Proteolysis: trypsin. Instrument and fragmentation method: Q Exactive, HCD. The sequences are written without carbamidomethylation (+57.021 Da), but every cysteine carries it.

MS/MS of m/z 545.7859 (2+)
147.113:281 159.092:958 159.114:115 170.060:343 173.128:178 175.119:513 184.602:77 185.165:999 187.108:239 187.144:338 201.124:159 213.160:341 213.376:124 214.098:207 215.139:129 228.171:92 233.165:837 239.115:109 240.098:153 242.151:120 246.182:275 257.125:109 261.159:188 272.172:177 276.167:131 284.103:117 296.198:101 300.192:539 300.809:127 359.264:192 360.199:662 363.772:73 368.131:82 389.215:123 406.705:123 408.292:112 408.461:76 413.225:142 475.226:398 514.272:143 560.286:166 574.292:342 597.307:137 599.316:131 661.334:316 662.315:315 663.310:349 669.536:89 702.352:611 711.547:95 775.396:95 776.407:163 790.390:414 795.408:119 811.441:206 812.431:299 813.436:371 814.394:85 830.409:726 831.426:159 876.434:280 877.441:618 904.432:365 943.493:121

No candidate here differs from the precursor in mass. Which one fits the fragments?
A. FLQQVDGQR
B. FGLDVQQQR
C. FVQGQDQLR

Option A. Matched b and y ions per candidate: 9 for A, 2 for B and 3 for C.

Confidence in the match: very strong
Peak assignments: y_1 175.119; a_2 233.165; b_2 261.159; y_3 360.199; b_3 389.215; y_7-H2O^2 406.705; y_4 475.226; y_5 574.292; b_5-NH3 599.316; y_6 702.352; y_7 830.409; y_8 943.493